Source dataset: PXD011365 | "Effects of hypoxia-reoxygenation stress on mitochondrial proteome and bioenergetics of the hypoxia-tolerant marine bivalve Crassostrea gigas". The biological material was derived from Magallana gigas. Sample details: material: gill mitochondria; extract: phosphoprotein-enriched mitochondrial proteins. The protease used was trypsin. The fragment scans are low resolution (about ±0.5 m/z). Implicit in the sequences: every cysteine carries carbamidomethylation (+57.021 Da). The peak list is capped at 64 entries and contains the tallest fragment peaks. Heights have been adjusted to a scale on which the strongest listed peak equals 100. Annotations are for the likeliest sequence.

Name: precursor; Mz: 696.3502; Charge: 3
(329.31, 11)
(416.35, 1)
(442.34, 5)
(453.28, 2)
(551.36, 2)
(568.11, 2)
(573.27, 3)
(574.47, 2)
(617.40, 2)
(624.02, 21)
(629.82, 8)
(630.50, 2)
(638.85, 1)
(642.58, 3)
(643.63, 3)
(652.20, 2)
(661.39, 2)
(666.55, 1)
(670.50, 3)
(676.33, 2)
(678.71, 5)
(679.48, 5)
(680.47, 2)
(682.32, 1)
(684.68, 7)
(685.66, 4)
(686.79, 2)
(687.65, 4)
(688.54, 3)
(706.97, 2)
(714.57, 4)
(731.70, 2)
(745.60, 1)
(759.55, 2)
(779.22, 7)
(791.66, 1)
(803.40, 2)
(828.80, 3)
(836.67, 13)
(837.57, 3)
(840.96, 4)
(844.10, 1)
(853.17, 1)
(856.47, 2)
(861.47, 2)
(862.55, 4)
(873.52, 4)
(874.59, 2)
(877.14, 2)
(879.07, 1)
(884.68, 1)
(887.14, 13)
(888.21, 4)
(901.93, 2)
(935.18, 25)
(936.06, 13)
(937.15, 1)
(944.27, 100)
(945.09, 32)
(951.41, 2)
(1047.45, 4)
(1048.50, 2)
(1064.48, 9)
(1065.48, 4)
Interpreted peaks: y11^2 at 551.36, y19-18^3 or y19-17^3 at 624.02, y15^2 at 714.57, y17^2 at 836.67, b9 at 873.52, y18^2 at 887.14, y19-18^2 at 935.18, y19^2 at 944.27
Best match: SINTDEAAALGAVYHAADLGK (99%)
PTMs: none
Theoretical neutral mass: 2086.0331 Da
Matched intensity: 47%
Backbone bonds with an ion: 6 of 20
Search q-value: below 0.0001
Order not fixed by the main ion series: S1-I2, D5-E6, G11-K21